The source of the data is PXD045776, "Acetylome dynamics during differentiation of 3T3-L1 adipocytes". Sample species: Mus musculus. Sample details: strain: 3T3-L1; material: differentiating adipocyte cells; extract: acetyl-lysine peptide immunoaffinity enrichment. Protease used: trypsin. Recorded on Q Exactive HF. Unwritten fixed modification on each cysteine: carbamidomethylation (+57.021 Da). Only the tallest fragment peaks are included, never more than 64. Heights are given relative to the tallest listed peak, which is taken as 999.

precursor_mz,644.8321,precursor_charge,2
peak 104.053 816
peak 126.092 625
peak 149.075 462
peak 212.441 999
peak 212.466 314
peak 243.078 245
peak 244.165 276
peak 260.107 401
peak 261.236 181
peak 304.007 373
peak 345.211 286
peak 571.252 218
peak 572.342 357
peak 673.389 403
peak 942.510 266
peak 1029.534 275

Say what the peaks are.
244.165 y_2 +PK
345.211 y_3 +T
572.342 y_5 +GK[Acetyl]
673.389 y_6 +T
260.107 b_2 +MQ
243.078 b_2-NH3
104.053 immonium M
126.092 immonium K(ac)-NH3

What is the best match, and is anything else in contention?
MQENITGK[Acetyl]TPK
Probability: 99%

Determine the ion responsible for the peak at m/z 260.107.
m/z 260.107: b_2, the first 2 residues (MQ), charge 1+.